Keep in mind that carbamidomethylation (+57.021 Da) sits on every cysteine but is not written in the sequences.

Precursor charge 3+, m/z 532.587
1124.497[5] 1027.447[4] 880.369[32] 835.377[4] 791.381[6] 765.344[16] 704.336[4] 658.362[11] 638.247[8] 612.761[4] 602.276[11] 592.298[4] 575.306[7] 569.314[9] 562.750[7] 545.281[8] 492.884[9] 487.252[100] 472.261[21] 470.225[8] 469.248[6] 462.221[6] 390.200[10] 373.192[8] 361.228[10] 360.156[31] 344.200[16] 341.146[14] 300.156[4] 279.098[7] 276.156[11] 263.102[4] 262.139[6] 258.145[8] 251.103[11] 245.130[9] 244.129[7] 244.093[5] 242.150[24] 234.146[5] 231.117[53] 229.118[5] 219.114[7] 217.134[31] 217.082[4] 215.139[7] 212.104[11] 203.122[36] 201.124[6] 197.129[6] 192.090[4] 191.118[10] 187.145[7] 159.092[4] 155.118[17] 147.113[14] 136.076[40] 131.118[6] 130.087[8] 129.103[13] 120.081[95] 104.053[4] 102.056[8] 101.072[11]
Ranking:
* VMLQPFDYDPNEK | 99%
Calculated mass: 1594.7337 Da | Cleavages seen: 11 of 12 | Observed mass: 1594.739 Da
Matched peaks: 487.25 = y4; 120.08 = imm. F; 231.12 = b2; 136.08 = imm. Y; 203.12 = a2; 880.37 = y7; 360.16 = internal PFD; 242.15 = internal LQ; 472.26 = b4; 765.34 = y6; 344.20 = b3; 341.15 = internal PNE; 147.11 = y1; 129.10 = y1-H2O; 602.28 = y5; 101.07 = imm. Q; 276.16 = y2; 212.10 = internal PN; 251.10 = internal DY-CO; 390.20 = y3; 569.31 = b5; 245.13 = internal ML; 470.23 = y4-NH3; 373.19 = internal MLQ; 638.25 = internal PFDYD; 130.09 = y1-NH3; 102.06 = imm. E; 258.15 = y2-H2O; 244.13 = y4^2; 279.10 = internal DY; 562.75 = y9^2; 244.09 = internal NE; 1124.50 = y9; 263.10 = internal FD; 1027.45 = y8; 104.05 = imm. M

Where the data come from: Species: Homo sapiens. Recorded for this sample: material: colorectal tissue, microdissected cells (FFPE); clinical group: adenoma. The technique used to fragment the peptides was HCD.